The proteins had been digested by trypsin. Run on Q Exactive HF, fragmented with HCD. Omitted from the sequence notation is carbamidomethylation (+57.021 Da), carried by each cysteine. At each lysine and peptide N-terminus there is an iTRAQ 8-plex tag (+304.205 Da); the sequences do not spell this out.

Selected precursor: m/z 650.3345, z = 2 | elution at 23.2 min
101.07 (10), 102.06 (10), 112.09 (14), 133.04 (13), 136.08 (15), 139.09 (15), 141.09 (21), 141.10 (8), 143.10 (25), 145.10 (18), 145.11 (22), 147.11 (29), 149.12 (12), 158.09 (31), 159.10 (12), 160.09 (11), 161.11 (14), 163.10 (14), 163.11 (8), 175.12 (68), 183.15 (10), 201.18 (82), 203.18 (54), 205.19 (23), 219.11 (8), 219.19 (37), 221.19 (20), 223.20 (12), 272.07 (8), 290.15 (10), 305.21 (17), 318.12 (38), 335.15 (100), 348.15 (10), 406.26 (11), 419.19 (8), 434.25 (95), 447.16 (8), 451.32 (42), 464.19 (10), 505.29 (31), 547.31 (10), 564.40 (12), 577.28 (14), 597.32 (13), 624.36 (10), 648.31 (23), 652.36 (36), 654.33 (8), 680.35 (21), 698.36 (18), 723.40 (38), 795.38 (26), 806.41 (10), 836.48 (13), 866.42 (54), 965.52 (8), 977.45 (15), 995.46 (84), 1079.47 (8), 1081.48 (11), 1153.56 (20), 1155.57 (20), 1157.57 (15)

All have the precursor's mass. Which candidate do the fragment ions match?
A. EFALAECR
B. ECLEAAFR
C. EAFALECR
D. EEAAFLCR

Answer C: EAFALECR.

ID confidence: confident
Fragment matches: 335.15 y2, 434.25 b1, 175.12 y1, 866.42 y7, 318.12 y2-NH3, 723.40 b4, 652.36 b3, 505.29 b2, 158.09 y1-NH3, 795.38 y6, 648.31 y5, 577.28 y4, 112.09 imm. R-NH3, 836.48 b5, 133.04 imm. C(cam), 406.26 a1, 624.36 a3, 102.06 imm. E, 464.19 y3, 290.15 internal-AFA, 219.11 internal-AF, 447.16 y3-NH3, 965.52 b6